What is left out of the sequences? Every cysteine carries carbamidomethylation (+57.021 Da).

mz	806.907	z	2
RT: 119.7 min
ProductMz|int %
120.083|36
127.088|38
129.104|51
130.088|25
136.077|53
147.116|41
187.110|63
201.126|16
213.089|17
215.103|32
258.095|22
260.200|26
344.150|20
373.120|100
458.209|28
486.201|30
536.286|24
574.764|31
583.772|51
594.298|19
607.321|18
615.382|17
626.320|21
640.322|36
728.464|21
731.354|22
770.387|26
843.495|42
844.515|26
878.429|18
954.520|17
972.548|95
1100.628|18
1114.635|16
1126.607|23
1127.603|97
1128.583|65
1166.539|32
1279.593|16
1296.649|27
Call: CPDLPFIYAFGGQK
Confidence: 90%
Not ruled out: none found
Formula: C76H109N17O20S; Monoisotopic mass: 1611.7756 Da; Bond coverage: 7 of 13; Protein's organism: Homo sapiens; Peptide ends: one end was not made by the enzyme; Residues whose order the peaks leave open: C1-P2, P5-I7, F10-Q13
Interpreted peaks: 120.083 -> imm(F) | 129.104 -> y1-H2O | 130.088 -> y1-NH3 | 136.077 -> imm(Y) | 147.116 -> y1 | 258.095 -> b2 | 373.120 -> b3 | 458.209 -> a4 | 486.201 -> b4 | 536.286 -> y5 | 607.321 -> y6 | 770.387 -> y7 | 1127.603 -> y10

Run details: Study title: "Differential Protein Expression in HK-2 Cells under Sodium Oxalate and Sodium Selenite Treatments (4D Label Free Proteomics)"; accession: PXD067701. Species sampled: Homo sapiens. Recorded for this sample: strain: HK-2; material: cells. The proteins had been digested by trypsin. Mass spectrometer: Q Exactive. Fragmentation method: HCD.